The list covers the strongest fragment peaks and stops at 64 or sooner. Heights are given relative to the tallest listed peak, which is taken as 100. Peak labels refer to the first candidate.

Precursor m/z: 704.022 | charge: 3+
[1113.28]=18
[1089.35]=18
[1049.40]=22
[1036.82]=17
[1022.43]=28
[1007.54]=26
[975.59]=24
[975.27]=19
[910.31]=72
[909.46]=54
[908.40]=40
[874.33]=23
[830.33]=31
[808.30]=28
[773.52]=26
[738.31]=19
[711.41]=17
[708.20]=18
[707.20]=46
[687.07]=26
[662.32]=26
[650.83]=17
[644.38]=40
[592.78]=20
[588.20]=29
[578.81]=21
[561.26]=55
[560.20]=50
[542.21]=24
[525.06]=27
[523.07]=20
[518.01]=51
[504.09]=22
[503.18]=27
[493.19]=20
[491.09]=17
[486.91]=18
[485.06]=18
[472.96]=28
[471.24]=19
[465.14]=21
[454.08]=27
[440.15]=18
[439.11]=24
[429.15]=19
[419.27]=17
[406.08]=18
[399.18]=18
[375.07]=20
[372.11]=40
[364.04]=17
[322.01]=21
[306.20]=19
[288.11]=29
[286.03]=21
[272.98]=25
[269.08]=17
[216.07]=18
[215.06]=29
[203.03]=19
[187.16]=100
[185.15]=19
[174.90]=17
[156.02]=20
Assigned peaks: y1 at 174.90, a2 at 187.16, b2 at 215.06, b3 at 286.03, y3 at 375.07, y4 at 503.18, y5-18 at 542.21, y5 at 560.20, y6 at 707.20, y6 iso1 at 708.20, y7 at 808.30, y8 at 909.46, y9 at 1022.43
Possible peptides:
1. TIAYSFEEFLTTFGQTVR (confidence 99%)
Explained intensity: 27%; Cleavages seen: 10 of 17; Protein: MotA/TolQ/ExbB proton channel domain-containing protein (Tery_2737, Q111A3); Residues: 223-240; Observed mass: 2109.044 Da; Residues whose order the peaks leave open: T1-I2, Y4-F9, T16-V17

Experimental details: Derived from Trichodesmium erythraeum IMS101. Conditions of this sample: strain: IMS101. Peptides were generated by digestion with trypsin. Analysis was carried out on Orbitrap Fusion. Expect fragment mass errors of up to 0.5 m/z.